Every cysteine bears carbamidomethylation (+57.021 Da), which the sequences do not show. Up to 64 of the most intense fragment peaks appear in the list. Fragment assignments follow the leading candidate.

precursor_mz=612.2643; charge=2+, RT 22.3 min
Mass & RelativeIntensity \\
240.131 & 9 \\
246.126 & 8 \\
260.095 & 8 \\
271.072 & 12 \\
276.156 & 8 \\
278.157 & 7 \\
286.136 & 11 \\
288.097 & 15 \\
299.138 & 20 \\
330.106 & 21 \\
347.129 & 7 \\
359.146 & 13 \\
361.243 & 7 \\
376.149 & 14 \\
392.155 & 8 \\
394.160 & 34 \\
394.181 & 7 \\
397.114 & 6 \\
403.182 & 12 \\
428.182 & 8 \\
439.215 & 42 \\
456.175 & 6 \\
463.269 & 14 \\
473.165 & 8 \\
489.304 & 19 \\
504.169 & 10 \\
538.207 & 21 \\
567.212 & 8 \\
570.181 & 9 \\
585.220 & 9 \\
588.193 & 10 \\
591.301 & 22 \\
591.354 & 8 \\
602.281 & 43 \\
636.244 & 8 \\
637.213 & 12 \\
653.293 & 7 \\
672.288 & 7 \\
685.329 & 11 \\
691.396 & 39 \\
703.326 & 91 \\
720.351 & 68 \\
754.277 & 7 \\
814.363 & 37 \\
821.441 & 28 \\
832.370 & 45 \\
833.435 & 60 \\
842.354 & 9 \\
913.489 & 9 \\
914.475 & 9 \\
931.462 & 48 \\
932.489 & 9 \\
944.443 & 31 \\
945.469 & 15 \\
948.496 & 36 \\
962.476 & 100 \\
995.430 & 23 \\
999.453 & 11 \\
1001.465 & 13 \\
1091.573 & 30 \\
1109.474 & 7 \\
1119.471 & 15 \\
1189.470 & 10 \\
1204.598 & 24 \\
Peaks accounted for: y2 = 276.156 | internal YET-18 = 376.149 | b3 = 392.155 | internal YET = 394.160 | internal TYY = 428.182 | y3 = 439.215 | internal YYE = 456.175 | b4-17 = 504.169 | y4 = 602.281 | y5 = 703.326 | y6-18 = 814.363 | y6 = 832.370 | y7 = 995.430 | y8 = 1109.474
Suggested sequence: NNYETYYEK (0.99)
Mass error: -0.2 ppm | Share of listed intensity explained: 29% | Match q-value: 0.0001 | Order not shown by the fragments: E8-K9
Looks chimeric with: CLQETTQTLK, 2+, precursor 611.31. Ions: y3 = 361.243 | y4 = 489.304 | y6 = 691.396 | y8 = 948.496

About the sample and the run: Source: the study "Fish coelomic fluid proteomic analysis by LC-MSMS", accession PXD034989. The protease used was trypsin. Instrument = timsTOF Pro.